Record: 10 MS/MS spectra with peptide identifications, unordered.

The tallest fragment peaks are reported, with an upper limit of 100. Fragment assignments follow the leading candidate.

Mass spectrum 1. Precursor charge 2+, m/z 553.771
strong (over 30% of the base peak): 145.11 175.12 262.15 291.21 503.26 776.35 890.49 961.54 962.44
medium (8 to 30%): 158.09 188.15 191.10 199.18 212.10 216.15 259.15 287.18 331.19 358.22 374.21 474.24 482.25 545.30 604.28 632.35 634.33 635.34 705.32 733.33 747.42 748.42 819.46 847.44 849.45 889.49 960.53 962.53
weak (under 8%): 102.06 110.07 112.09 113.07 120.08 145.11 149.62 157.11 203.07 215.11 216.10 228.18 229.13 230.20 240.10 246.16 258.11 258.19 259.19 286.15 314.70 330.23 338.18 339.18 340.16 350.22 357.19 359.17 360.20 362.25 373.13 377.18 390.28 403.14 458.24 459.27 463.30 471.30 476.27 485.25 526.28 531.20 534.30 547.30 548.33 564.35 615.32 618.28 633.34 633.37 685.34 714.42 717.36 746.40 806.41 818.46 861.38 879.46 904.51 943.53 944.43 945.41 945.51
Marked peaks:
m/z 175.12: y1
m/z 145.11: whole tag
m/z 776.35: y7
m/z 503.26: y4
m/z 158.09: y1-NH3
m/z 604.28: b4
m/z 374.21: y3
m/z 705.32: y6
m/z 331.19: b1
m/z 733.33: b5
m/z 246.16: y2
m/z 112.09: immonium R-NH3
m/z 229.13: y2-NH3
m/z 618.28: y5
m/z 861.38: b6
m/z 357.19: y3-NH3
m/z 485.25: y4-H2O
m/z 403.14: internal ASDE
m/z 157.11: y1-H2O
m/z 102.06: immonium E
m/z 373.13: internal DEQ
Top hit: [iTRAQ4plex]-WASDEQAR, 0.99
Chemical formula: C44[13C]3H71N14[15N]O16
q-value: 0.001
Protein match: Testis-expressed protein 54 (Tex54, G3UW99)
Residues: 10-17
Measured neutral mass: 1105.527 Da
Order taken from the database: none

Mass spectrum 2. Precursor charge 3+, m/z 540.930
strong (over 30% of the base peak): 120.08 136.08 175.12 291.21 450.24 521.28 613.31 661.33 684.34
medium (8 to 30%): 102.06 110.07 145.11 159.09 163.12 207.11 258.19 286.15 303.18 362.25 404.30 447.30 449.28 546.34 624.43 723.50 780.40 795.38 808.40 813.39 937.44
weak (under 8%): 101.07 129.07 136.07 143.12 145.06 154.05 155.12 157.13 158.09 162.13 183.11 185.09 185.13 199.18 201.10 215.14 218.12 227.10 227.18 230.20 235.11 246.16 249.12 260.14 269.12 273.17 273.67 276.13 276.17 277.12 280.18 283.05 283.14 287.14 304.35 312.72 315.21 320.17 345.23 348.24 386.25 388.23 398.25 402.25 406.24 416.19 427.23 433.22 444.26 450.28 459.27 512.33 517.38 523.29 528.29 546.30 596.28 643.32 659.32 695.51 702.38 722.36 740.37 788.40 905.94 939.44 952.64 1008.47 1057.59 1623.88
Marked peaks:
m/z 661.33: b6
m/z 120.08: immonium F
m/z 136.08: immonium Y
m/z 684.34: y5
m/z 613.31: y4
m/z 175.12: y1
m/z 450.24: y3
m/z 145.11: whole tag
m/z 808.40: b7
m/z 813.39: y6
m/z 937.44: b8
m/z 102.06: immonium E
m/z 286.15: y2-NH3
m/z 303.18: y2
m/z 258.19: b1
m/z 795.38: y6-H2O
m/z 207.11: internal AY-CO
m/z 780.40: a7
m/z 459.27: b4
m/z 235.11: internal AY
m/z 1008.47: b9
m/z 276.13: internal FQ
m/z 528.29: b5-H2O
m/z 643.32: b6-H2O
m/z 101.07: immonium Q
m/z 546.30: b5
m/z 158.09: y1-NH3
m/z 402.25: b3
m/z 433.22: y3-NH3
m/z 277.12: internal FE
m/z 230.20: a1
m/z 249.12: internal FE-CO
m/z 145.06: internal GS
m/z 315.21: b2
m/z 596.28: y4-NH3
Top hit: [iTRAQ4plex]-LGSGSDFEAYFQR, 0.99
Chemical formula: C70[13C]3H105N18[15N]O23
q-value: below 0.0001
Protein match: N-acetylated-alpha-linked acidic dipeptidase 2 (Naalad2, Q9CZR2)
Residues: 505-517
Measured neutral mass: 1619.768 Da
Order taken from the database: none

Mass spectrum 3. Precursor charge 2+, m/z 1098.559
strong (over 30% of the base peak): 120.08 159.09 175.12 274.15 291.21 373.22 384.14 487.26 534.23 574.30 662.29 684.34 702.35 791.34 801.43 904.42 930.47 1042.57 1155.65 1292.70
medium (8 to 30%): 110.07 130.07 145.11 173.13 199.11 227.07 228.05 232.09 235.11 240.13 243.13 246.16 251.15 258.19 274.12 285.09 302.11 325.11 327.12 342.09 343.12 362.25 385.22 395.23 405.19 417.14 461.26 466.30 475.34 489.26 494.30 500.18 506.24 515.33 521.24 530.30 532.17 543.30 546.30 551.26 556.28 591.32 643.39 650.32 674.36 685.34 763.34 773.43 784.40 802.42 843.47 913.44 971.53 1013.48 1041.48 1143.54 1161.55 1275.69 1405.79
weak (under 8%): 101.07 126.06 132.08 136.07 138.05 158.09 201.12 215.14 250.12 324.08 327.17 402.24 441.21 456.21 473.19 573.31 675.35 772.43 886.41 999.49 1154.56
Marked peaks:
m/z 791.34: b5
m/z 1042.57: y9
m/z 662.29: b4
m/z 534.23: b3
m/z 904.42: b6
m/z 274.15: b1
m/z 1155.65: y10
m/z 175.12: y1
m/z 1292.70: y11
m/z 145.11: whole tag
m/z 843.47: y7
m/z 110.07: immonium H
m/z 405.19: b2
m/z 643.39: y5
m/z 1405.79: y12
m/z 971.53: y8
m/z 763.34: a5
m/z 1041.48: b7
m/z 1013.48: a7
m/z 506.24: a3
m/z 530.30: y4
m/z 246.16: a1
m/z 385.22: y3-NH3
m/z 1275.69: y11-NH3
m/z 1154.56: b8
m/z 158.09: y1-NH3
m/z 101.07: immonium Q
m/z 772.43: y6
m/z 886.41: b6-H2O
m/z 402.24: y3
Top hit: [iTRAQ4plex]-EMEQELHLAQAEIQNLR, 0.99
Chemical formula: C90[13C]3H154N27[15N]O31S
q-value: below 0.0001
Protein match: Coiled-coil domain-containing protein 136 (Ccdc136, Q3TVA9)
Residues: 136-152
Measured neutral mass: 2195.103 Da
Order taken from the database: N15-L16

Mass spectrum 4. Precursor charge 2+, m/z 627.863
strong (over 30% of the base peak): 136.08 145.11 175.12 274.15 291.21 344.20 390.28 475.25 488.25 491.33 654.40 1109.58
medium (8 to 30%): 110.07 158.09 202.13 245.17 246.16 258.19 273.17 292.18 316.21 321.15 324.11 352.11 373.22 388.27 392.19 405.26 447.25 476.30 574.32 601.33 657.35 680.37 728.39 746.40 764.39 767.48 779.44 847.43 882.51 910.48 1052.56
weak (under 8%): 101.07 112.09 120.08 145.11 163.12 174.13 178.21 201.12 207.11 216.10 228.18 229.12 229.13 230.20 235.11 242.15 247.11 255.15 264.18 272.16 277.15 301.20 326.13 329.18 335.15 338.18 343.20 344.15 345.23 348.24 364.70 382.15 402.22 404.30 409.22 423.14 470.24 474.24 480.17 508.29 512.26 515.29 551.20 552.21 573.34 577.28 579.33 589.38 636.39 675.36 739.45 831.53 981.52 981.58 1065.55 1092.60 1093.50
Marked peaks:
m/z 488.25: b3
m/z 291.21: y1
m/z 145.11: whole tag
m/z 274.15: b1
m/z 654.40: y4
m/z 390.28: y2
m/z 136.08: immonium Y
m/z 491.33: y3
m/z 601.33: b4
m/z 246.16: a1
m/z 767.48: y5
m/z 882.51: y6
m/z 373.22: b2
m/z 847.43: b6-H2O
m/z 764.39: b5
m/z 981.58: y7
m/z 345.23: a2
m/z 573.34: a4
m/z 636.39: y4-H2O
m/z 470.24: b3-H2O
Top hit: [iTRAQ4plex]-EVDIYTVK[iTRAQ4plex], 0.99
Chemical formula: C52[13C]6H95N11[15N]2O17
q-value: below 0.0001
Measured neutral mass: 1253.711 Da
Order taken from the database: none

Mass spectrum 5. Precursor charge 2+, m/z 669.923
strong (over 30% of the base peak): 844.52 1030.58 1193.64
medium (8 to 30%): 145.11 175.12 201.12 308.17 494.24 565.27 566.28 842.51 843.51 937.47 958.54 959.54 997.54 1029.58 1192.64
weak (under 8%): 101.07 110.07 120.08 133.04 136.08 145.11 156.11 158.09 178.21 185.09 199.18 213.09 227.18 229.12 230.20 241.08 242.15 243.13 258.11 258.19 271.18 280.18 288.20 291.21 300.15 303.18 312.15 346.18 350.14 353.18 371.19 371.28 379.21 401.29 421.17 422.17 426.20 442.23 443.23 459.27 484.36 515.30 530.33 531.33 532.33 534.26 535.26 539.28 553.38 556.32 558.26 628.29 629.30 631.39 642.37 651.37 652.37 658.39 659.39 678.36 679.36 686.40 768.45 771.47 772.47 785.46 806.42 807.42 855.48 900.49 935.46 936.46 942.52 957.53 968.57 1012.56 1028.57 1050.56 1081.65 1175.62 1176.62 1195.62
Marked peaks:
m/z 175.12: y1
m/z 145.11: whole tag
m/z 855.48: y7
m/z 532.33: y4
m/z 1081.65: y9
m/z 968.57: y8
m/z 158.09: y1-NH3
m/z 120.08: immonium F
m/z 768.45: y6
m/z 258.19: b1
m/z 371.28: b2
m/z 515.30: y4-NH3
m/z 110.07: immonium H
m/z 230.20: a1
m/z 631.39: y5
m/z 484.36: b3
m/z 553.38: b4-H2O
Top hit: [iTRAQ4plex]-LLLSHVPIFR, 0.85; alternatively another sequence or form, 0.15
Chemical formula: C62[13C]3H107N16[15N]O13
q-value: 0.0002
Protein match: Radial spoke head 14 homolog (Rsph14, Q9D3W1)
Residues: 307-316
Measured neutral mass: 1337.831 Da
Order taken from the database: P7-F9

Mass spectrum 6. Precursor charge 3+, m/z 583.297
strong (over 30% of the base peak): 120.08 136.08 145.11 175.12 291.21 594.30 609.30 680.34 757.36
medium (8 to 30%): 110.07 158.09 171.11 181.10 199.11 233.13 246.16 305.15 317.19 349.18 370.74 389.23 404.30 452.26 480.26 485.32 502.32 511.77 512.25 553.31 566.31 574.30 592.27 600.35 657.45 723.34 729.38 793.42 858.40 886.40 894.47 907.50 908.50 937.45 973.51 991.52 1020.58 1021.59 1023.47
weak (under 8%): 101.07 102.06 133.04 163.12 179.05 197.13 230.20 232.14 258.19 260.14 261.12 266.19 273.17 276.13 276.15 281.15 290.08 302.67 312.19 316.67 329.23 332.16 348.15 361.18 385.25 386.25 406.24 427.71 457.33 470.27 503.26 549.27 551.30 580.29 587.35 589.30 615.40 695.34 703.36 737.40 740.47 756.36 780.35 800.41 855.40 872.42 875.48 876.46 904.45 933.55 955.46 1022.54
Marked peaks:
m/z 594.30: b4
m/z 136.08: immonium Y
m/z 609.30: y5
m/z 757.36: b5
m/z 680.34: y6
m/z 175.12: y1
m/z 145.11: whole tag
m/z 480.26: b3
m/z 793.42: y7
m/z 991.52: y9
m/z 894.47: y8
m/z 305.15: y5²⁺
m/z 512.25: y4
m/z 181.10: internal PT-H2O
m/z 937.45: b7-H2O
m/z 233.13: internal YP-CO
m/z 349.18: y3
m/z 317.19: b2
m/z 973.51: y9-H2O
m/z 452.26: a3
m/z 199.11: internal PT
m/z 566.31: a4
m/z 246.16: b1
m/z 158.09: y1-NH3
m/z 171.11: internal PT-CO
m/z 261.12: internal YP
m/z 955.46: b7
m/z 876.46: y8-H2O
m/z 332.16: y3-NH3
m/z 312.19: internal PTL
m/z 348.15: internal PYS
Top hit: [iTRAQ4plex]-TAYNYPTLAPYSSR, 0.99
Chemical formula: C77[13C]3H118N19[15N]O24
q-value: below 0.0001
Protein match: Tektin-3 (Tekt3, Q6X6Z7)
Residues: 58-71
Measured neutral mass: 1746.869 Da
Order taken from the database: none

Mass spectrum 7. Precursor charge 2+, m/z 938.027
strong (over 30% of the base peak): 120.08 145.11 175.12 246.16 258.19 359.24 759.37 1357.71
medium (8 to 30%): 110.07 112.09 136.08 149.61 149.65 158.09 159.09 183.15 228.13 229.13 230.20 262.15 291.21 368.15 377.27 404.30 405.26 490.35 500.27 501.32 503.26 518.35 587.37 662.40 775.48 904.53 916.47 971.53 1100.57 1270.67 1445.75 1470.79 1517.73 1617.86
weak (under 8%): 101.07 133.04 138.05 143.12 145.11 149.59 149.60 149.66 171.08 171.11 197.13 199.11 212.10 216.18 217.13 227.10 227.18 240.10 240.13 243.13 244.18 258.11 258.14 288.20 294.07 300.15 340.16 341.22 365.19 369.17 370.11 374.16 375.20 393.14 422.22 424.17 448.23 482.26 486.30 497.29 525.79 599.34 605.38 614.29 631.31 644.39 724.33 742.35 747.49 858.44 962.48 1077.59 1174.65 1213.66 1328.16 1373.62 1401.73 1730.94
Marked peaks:
m/z 175.12: y1
m/z 145.11: whole tag
m/z 258.19: b1
m/z 246.16: y2
m/z 1357.71: y13
m/z 759.37: y7
m/z 120.08: immonium F
m/z 1270.67: y12
m/z 405.26: b2
m/z 1470.79: y14
m/z 518.35: b3
m/z 662.40: b5
m/z 230.20: a1
m/z 1617.86: y15
m/z 971.53: y9
m/z 904.53: b7
m/z 158.09: y1-NH3
m/z 1100.57: y10
m/z 228.13: internal VQ
m/z 503.26: y5
m/z 587.37: b4-H2O
m/z 490.35: a3
m/z 775.48: b6
m/z 229.13: y2-NH3
m/z 112.09: immonium R-NH3
m/z 377.27: a2
m/z 258.14: internal LSG
m/z 243.13: internal LE
m/z 171.11: internal GL
m/z 300.15: internal GLE
m/z 631.31: y6
m/z 858.44: y8
m/z 101.07: immonium Q
m/z 644.39: b5-H2O
m/z 240.13: internal LSG-H2O
m/z 747.49: a6
m/z 614.29: y6-NH3
m/z 605.38: b4
m/z 1213.66: y11
m/z 258.11: internal GAE
m/z 240.10: internal GAE-H2O
m/z 143.12: internal GL-CO
m/z 742.35: y7-NH3
m/z 375.20: y3
Top hit: [iTRAQ4plex]-LFLSGLELVQQGAEAR, 0.99
Chemical formula: C81[13C]3H139N22[15N]O25
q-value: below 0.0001
Measured neutral mass: 1874.039 Da
Order taken from the database: G12-A13

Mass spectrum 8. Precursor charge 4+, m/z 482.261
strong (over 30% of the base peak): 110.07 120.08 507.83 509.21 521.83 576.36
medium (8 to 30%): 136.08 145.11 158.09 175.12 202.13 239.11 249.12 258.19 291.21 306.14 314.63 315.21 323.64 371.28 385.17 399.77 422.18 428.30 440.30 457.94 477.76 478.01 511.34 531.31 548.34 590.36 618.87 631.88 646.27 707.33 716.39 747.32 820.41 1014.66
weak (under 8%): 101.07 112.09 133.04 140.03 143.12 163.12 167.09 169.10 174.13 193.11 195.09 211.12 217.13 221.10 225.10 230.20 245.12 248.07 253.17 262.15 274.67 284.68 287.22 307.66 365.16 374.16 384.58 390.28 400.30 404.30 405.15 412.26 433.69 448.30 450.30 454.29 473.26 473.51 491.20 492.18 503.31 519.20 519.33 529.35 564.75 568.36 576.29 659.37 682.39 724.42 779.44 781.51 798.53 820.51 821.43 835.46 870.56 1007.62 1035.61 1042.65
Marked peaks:
m/z 110.07: immonium H
m/z 509.21: y4
m/z 120.08: immonium F
m/z 521.83: b8²⁺
m/z 175.12: y1
m/z 646.27: y5
m/z 323.64: y5²⁺
m/z 315.21: b2
m/z 145.11: whole tag
m/z 707.33: internal PFHTHS
m/z 590.36: b9²⁺
m/z 428.30: b3
m/z 422.18: y3
m/z 511.34: b4-H2O
m/z 314.63: y5-H2O²⁺
m/z 399.77: b6²⁺
m/z 747.32: y6
m/z 631.88: b10-H2O²⁺
m/z 202.13: b1
m/z 478.01: parent-NH3⁴⁺
m/z 477.76: parent-H2O⁴⁺
m/z 239.11: internal HT
m/z 158.09: y1-NH3
m/z 1014.66: a8
m/z 1042.65: b8
m/z 448.30: b7²⁺
m/z 287.22: a2
m/z 262.15: y2
m/z 529.35: b4
m/z 133.04: immonium C(cam)
m/z 433.69: y7-H2O²⁺
m/z 400.30: a3
m/z 245.12: y2-NH3
m/z 781.51: b6-NH3
m/z 491.20: y4-H2O
m/z 374.16: y6²⁺
m/z 112.09: immonium R-NH3
m/z 225.10: internal HS
m/z 221.10: internal HT-H2O
m/z 174.13: a1
m/z 492.18: y4-NH3
m/z 798.53: b6
m/z 248.07: internal SC[Carbamidomethyl]
m/z 211.12: internal HT-CO
m/z 365.16: y6-H2O²⁺
m/z 564.75: y9²⁺
m/z 405.15: y3-NH3
Top hit: [iTRAQ4plex]-GLLTLRPFHTHSC[Carbamidomethyl]SR, 0.99
Chemical formula: C81[13C]3H136N27[15N]O22S
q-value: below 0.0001
Protein match: Phosphoethanolamine/phosphocholine phosphatase (Phospho1, Q8R2H9)
Residues: 156-170
Measured neutral mass: 1925.015 Da
Order taken from the database: L5-R6

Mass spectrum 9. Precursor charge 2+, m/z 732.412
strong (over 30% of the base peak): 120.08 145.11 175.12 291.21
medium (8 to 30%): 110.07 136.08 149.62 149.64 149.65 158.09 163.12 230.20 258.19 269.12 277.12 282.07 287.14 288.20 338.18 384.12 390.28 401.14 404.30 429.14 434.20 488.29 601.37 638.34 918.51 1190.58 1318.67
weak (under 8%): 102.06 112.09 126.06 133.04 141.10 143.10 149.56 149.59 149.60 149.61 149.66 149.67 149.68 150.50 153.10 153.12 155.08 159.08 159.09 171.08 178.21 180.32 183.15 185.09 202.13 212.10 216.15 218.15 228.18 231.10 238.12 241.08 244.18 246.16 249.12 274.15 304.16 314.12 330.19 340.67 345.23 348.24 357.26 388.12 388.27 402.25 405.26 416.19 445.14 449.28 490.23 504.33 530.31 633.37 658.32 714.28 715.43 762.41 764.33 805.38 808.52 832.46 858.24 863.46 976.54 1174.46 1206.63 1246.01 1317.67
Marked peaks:
m/z 291.21: y1
m/z 145.11: whole tag
m/z 488.29: b3
m/z 258.19: b1
m/z 390.28: y2
m/z 601.37: b4
m/z 230.20: a1
m/z 863.46: y6
m/z 976.54: y7
m/z 1206.63: y9
m/z 102.06: immonium E
m/z 504.33: y3
m/z 633.37: y4
m/z 762.41: y5
Top hit: [iTRAQ4plex]-ITELTEENVK[iTRAQ4plex], 0.90
Chemical formula: C58[13C]6H110N14[15N]2O22
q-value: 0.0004
Measured neutral mass: 1462.809 Da
Order taken from the database: T2-E3

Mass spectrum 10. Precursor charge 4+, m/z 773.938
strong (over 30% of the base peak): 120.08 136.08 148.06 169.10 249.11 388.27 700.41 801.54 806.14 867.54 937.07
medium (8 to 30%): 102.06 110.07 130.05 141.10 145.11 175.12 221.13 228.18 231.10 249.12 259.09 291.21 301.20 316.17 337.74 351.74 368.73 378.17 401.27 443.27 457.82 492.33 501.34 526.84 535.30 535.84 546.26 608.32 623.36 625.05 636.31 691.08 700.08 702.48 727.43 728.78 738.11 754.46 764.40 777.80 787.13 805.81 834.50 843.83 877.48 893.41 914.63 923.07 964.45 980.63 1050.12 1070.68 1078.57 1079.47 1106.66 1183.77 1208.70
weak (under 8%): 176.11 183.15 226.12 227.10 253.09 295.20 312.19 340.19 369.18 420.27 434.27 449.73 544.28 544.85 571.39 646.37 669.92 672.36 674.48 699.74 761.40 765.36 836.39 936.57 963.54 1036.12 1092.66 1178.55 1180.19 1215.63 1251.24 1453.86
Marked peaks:
m/z 120.08: immonium F
m/z 249.11: y2
m/z 806.14: b18³⁺
m/z 700.41: b15³⁺
m/z 148.06: y1
m/z 169.10: internal PA
m/z 937.07: b13²⁺
m/z 801.54: b5
m/z 141.10: internal PA-CO
m/z 110.07: immonium H
m/z 738.11: b16³⁺
m/z 727.43: b11²⁺
m/z 401.27: b5²⁺
m/z 702.48: b4
m/z 378.17: y3-H2O
m/z 535.84: b8-H2O²⁺
m/z 231.10: y2-H2O
m/z 1050.12: b15²⁺
m/z 1208.70: b18²⁺
m/z 914.63: b6
m/z 130.05: y1-H2O
m/z 457.82: b6²⁺
m/z 351.74: b4²⁺
m/z 787.13: b17³⁺
m/z 625.05: b13³⁺
m/z 145.11: whole tag
m/z 249.12: internal FT
m/z 1070.68: b8-H2O
m/z 1183.77: b9-H2O
m/z 546.26: y5-H2O
m/z 316.17: internal PAF
m/z 221.13: internal FT-CO
m/z 843.83: b19³⁺
m/z 102.06: immonium E
m/z 535.30: internal DFK[iTRAQ4plex]
m/z 501.34: b7²⁺
m/z 492.33: b7-H2O²⁺
m/z 1106.66: b16²⁺
m/z 669.92: b10²⁺
m/z 420.27: internal FK[iTRAQ4plex]
m/z 646.37: internal FK[iTRAQ4plex]PE
m/z 672.36: internal HDFK[iTRAQ4plex]
m/z 544.28: internal PELFG
m/z 544.85: b8²⁺
m/z 295.20: b3²⁺
m/z 571.39: b3-H2O
m/z 253.09: internal HD
m/z 1180.19: b17²⁺
m/z 1453.86: b11
m/z 227.10: internal PE
m/z 674.48: a4
m/z 340.19: internal PEL
Top hit: [iTRAQ4plex]-K[iTRAQ4plex]ATLVLSSLHDFK[iTRAQ4plex]PELFGLPAFTE, 0.99
Chemical formula: C138[13C]9H230N31[15N]3O38
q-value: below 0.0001
Protein match: Pseudouridine-5'-phosphatase (Pudp, Q9D5U5)
Residues: 211-234
Measured neutral mass: 3091.723 Da
Order taken from the database: K1-T3, L9-H10, F12-K13, P14-E15, P20-F22

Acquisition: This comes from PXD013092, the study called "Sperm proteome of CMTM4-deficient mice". The sample was sourced from Mus musculus. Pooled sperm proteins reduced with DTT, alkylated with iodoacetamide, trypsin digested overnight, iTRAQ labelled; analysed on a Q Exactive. Sample conditions: material: sperm; itraq mix: Cmtm4 knockout and wild type. Enzyme used for proteolysis: trypsin. Instrument = Q Exactive.